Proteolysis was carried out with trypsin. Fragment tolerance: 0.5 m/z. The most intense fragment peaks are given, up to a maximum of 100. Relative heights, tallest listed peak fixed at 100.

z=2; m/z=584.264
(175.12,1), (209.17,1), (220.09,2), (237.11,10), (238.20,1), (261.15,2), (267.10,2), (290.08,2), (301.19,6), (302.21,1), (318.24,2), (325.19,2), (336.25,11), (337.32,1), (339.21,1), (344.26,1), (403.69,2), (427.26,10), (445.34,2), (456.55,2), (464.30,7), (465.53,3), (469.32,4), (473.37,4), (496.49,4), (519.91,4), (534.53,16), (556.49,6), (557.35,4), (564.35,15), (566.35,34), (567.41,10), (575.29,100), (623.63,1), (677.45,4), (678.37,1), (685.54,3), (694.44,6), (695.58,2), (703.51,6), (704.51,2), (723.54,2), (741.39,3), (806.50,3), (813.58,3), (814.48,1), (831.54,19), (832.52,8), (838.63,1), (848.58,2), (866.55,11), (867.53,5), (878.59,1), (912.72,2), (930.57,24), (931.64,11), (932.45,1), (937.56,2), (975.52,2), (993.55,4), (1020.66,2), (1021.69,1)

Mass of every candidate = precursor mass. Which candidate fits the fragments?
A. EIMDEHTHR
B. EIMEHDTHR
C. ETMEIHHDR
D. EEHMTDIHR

C: ETMEIHHDR. Compare the matched b and y ions: 3 for A, 3 for B, 14 for C and 3 for D.

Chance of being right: 99%
Ions assigned: 427.26 y3, 564.35 y4, 677.45 y5, 806.50 y6, 469.32 y7 2+, 519.91 y8 2+, 741.39 b6, 993.55 b8, 1020.66 y8-H2O, 473.37 b4-H2O, 723.54 b6-H2O, 575.29 prec-H2O 2+, 678.37 y5 13C, 1021.69 y8-H2O 13C